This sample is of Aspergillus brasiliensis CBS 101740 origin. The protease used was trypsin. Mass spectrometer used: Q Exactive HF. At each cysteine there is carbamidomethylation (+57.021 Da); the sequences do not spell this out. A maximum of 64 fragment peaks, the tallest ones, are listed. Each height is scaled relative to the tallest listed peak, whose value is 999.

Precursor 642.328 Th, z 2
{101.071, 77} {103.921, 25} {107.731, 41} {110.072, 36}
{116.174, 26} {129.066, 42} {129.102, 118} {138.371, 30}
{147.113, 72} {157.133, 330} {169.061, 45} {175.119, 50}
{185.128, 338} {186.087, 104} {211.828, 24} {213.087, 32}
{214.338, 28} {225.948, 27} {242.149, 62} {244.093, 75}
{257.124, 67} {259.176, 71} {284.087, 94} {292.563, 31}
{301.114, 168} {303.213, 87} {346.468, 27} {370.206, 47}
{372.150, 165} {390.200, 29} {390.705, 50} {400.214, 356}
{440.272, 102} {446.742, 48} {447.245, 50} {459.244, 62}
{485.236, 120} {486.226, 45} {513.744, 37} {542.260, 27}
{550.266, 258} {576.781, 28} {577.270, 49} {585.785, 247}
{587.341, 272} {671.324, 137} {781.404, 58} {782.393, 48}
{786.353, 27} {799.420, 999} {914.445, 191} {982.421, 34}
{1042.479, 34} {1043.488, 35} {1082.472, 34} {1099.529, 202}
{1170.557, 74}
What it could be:
1. LAGQDPDFHRK	0.50
2. IAGQDPDFHRK	0.50
I/L variants: identical fragment masses.
Neutral mass: 1282.641 Da
Ion assignments, assuming the first: {"147.113": "y(1)", "303.213": "y(2)", "440.272": "y(3)", "587.341": "y(4)", "799.420": "y(6)", "400.214": "y(6)++", "914.445": "y(7)", "1099.529": "y(9)", "550.266": "y(9)++", "1170.557": "y(10)", "585.785": "y(10)++", "185.128": "b(2)", "242.149": "b(3)", "370.206": "b(4)", "485.236": "b(5)", "129.102": "y(1)-H2O", "781.404": "y(6)-H2O", "782.393": "y(6)-NH3", "576.781": "y(10)-H2O++", "577.270": "y(10)-NH3++", "157.133": "a(2)", "129.066": "internal AG", "186.087": "internal GQ", "213.087": "internal DP", "244.093": "internal QD", "257.124": "internal AGQ", "301.114": "internal GQD", "372.150": "internal AGQD", "101.071": "Imm-Q", "110.072": "Imm-H"}